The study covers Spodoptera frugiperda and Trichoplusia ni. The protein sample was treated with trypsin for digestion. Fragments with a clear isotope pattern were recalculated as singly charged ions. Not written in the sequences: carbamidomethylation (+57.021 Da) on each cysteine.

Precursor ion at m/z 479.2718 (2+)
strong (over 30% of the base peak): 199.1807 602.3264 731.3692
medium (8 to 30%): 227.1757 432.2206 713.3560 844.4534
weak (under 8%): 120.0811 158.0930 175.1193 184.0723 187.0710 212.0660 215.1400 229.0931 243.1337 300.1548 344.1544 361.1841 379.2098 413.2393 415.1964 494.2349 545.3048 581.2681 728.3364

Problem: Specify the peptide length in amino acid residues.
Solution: The peptide has 9 residues.

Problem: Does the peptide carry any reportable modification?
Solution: No, there is none to report.

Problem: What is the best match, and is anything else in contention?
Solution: IIEGLAGER 0.99

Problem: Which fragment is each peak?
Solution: {"158.0930": "y1-NH3", "175.1193": "y1", "187.0710": "internal EG", "199.1807": "a2", "215.1400": "internal IE-CO", "227.1757": "b2", "243.1337": "internal IE", "300.1548": "internal IEG", "344.1544": "y3-NH3", "361.1841": "y3", "413.2393": "b4", "415.1964": "y4-NH3", "432.2206": "y4", "545.3048": "y5", "602.3264": "y6", "713.3560": "y7-H2O", "731.3692": "y7", "844.4534": "y8"}

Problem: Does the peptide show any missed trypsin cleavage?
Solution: None present.